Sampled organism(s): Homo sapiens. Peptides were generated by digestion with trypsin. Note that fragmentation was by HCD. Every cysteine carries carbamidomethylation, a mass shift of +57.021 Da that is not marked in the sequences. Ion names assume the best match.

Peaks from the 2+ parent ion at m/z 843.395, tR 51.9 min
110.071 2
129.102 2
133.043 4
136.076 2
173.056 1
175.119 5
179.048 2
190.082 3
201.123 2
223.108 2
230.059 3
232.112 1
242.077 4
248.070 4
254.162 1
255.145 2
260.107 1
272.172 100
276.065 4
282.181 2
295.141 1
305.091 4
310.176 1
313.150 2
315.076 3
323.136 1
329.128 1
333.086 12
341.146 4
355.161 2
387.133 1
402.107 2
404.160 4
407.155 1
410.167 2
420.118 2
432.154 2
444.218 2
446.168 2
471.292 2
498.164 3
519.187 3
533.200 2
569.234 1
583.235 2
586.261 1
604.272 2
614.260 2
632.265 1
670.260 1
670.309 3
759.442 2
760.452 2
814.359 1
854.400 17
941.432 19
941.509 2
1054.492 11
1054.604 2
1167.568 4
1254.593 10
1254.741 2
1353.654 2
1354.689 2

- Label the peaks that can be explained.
  133.043 (immonium C(cam)), 173.056 (b2), 175.119 (y1), 201.123 (internal SL), 232.112 (internal CV-CO), 248.070 (internal N[+0.9840]C-CO), 254.162 (y2-H2O), 255.145 (y2-NH3), 260.107 (internal CV), 272.172 (y2), 276.065 (internal N[+0.9840]C), 305.091 (a3), 315.076 (b3-H2O), 333.086 (b3), 404.160 (a4), 432.154 (b4), 444.218 (y4), 519.187 (b5), 583.235 (internal PSPEGD), 604.272 (a6), 614.260 (b6-H2O), 632.265 (b6), 670.309 (y6), 854.400 (y8), 941.432 (y9)

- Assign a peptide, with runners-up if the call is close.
  #1 GN[+0.9840]CVSLLSPSPEGDPR: almost certain, 99%

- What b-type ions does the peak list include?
  b2, b3, b4, b5 and b6.

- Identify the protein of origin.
  Endoglin (ENG, P17813), residues 514 to 529.

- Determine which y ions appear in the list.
  y1, y2, y4, y6, y8 and y9.